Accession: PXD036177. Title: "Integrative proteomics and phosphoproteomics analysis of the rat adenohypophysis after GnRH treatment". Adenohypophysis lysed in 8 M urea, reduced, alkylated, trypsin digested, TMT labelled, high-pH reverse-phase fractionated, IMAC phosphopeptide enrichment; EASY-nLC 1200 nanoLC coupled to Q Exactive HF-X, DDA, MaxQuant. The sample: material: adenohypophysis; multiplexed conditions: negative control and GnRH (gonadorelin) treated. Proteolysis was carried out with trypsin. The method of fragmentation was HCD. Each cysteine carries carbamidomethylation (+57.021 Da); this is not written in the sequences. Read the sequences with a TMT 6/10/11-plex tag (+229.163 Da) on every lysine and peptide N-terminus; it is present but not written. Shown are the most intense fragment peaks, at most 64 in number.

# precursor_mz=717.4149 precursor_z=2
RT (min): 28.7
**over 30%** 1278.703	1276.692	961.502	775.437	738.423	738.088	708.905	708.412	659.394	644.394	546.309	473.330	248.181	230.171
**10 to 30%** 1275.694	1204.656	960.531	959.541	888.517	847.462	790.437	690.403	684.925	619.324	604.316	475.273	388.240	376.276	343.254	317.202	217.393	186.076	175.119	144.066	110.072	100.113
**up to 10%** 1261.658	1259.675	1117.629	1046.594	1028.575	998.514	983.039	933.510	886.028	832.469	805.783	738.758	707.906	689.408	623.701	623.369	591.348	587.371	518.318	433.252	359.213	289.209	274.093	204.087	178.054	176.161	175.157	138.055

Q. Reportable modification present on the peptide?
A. No modification to report.

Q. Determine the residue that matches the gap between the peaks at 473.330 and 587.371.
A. Between the peaks lies a gap of 114.041, matching asparagine (N), for which the residue mass is 114.043.

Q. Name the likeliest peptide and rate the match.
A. SASAIMGNPK (confidence 0.99)

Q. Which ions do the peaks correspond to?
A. 376.276 (y1), 473.330 (y2), 587.371 (y3), 644.394 (y4), 775.437 (y5), 888.517 (y6), 1046.594 (y8), 1117.629 (y9), 317.202 (b1), 388.240 (b2), 475.273 (b3), 546.309 (b4), 659.394 (b5), 790.437 (b6), 847.462 (b7), 961.502 (b8), 1028.575 (y8-H2O), 289.209 (a1), 518.318 (a4), 933.510 (a8), 708.412 (prec-H2O++), 708.905 (prec-NH3++), 230.171 (intact tag)